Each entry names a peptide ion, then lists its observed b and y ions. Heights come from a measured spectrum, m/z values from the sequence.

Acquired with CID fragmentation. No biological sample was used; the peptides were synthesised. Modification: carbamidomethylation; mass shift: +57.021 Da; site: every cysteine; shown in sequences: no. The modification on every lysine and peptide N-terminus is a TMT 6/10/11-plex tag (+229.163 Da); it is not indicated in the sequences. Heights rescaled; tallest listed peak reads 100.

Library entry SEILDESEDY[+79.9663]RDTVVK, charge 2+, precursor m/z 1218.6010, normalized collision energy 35
(376.276 14.0) (y1)
(446.245 13.0) (b2)
(475.344 15.0) (y2)
(559.329 12.0) (b3)
(574.413 4.0) (y3)
(672.413 13.0) (b4)
(675.460 39.0) (y4)
(717.347 1.0) (y9 2+)
(760.863 1.0) (y10 2+)
(787.440 100.0) (b5)
(790.487 8.0) (y5)
(825.385 3.0) (y11 2+)
(881.375 2.0) (b12 2+)
(882.898 3.0) (y12 2+)
(916.482 24.0) (b6)
(939.440 4.0) (y13 2+)
(946.588 4.0) (y6)
(981.433 4.0) (b14 2+)
(995.982 4.0) (y14 2+)
(1003.515 7.0) (b7)
(1030.967 10.0) (b15 2+)
(1060.504 5.0) (y15 2+)
(1132.557 17.0) (b8)
(1189.618 47.0) (y7)
(1247.584 57.0) (b9)
(1304.645 8.0) (y8)
(1433.688 1.0) (y9)
(1490.614 4.0) (b10)
(1520.719 11.0) (y10)
(1646.715 3.0) (b11)
(1649.762 19.0) (y11)
(1761.742 17.0) (b12)
(1764.789 5.0) (y12)
(1877.873 3.0) (y13)
(1961.858 4.0) (b14)
(1990.957 2.0) (y14)

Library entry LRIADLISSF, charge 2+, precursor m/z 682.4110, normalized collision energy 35
(253.118 8.0) (y2)
(340.150 4.0) (y3)
(343.254 2.0) (b1)
(399.755 100.0) (b5 2+)
(456.297 34.0) (b6 2+)
(499.355 25.0) (b2)
(512.839 56.0) (b7 2+)
(556.355 53.0) (b8 2+)
(566.318 3.0) (y5)
(599.871 44.0) (b9 2+)
(612.439 2.0) (b3)
(683.477 2.0) (b4)
(798.503 31.0) (b5)
(911.588 30.0) (b6)
(1021.568 3.0) (y9)
(1024.672 56.0) (b7)
(1111.704 15.0) (b8)
(1198.736 3.0) (b9)

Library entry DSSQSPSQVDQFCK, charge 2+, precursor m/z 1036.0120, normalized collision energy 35
(345.197 13.0) (b1)
(376.276 6.0) (y1)
(432.229 4.0) (b2)
(519.261 5.0) (b3)
(536.306 19.0) (y2)
(620.813 1.0) (y8 2+)
(647.320 28.0) (b4)
(669.340 1.0) (y9 2+)
(683.375 17.0) (y3)
(734.352 35.0) (b5)
(776.885 2.0) (y11 2+)
(811.433 83.0) (y4)
(831.405 3.0) (b6)
(863.917 2.0) (y13 2+)
(918.437 7.0) (b7)
(926.460 29.0) (y5)
(1025.529 9.0) (y6)
(1046.495 14.0) (b8)
(1145.564 19.0) (b9)
(1153.587 6.0) (y7)
(1240.619 8.0) (y8)
(1260.591 100.0) (b10)
(1337.672 63.0) (y9)
(1388.649 12.0) (b11)
(1424.704 26.0) (y10)
(1535.718 15.0) (b12)
(1552.763 2.0) (y11)
(1639.795 6.0) (y12)
(1695.748 7.0) (b13)
(1726.827 16.0) (y13)

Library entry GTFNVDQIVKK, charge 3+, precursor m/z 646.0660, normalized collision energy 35
(287.192 2.4) (b1)
(367.270 4.8) (y2 2+)
(376.276 13.1) (y1)
(388.239 3.6) (b2)
(416.805 11.9) (y3 2+)
(473.347 9.5) (y4 2+)
(535.308 4.8) (b3)
(537.376 100.0) (y5 2+)
(594.889 10.7) (y6 2+)
(649.351 4.8) (b4)
(701.445 4.8) (y8 2+)
(733.534 14.3) (y2)
(748.419 8.3) (b5)
(774.979 8.3) (y9 2+)
(780.961 22.6) (b10 2+)
(825.503 6.0) (y10 2+)
(832.602 16.7) (y3)
(863.446 76.2) (b6)
(945.686 3.6) (y4)
(991.505 10.7) (b7)
(1073.745 2.4) (y5)
(1104.589 4.8) (b8)
(1188.772 1.2) (y6)
(1203.657 2.4) (b9)

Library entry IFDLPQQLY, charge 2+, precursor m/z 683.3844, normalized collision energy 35
(295.165 8.7) (y2)
(605.350 8.7) (b3)
(648.335 47.8) (y5)
(718.434 100.0) (b4)
(943.545 13.0) (b6)
(1071.604 34.8) (b7)

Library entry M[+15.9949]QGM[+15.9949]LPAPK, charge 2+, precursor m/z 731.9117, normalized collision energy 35
(376.276 7.0) (y1)
(377.206 9.0) (b1)
(377.755 2.0) (y5 2+)
(473.328 100.0) (y2)
(505.264 8.0) (b2)
(544.366 4.0) (y3)
(562.286 3.0) (b3)
(641.418 88.0) (y4)
(709.321 13.0) (b4)
(754.502 14.0) (y5)
(822.405 46.0) (b5)
(901.538 4.0) (y6)
(919.458 2.0) (b6)
(958.559 9.0) (y7)
(990.495 41.0) (b7)
(1086.618 8.0) (y8)
(1087.548 2.0) (b8)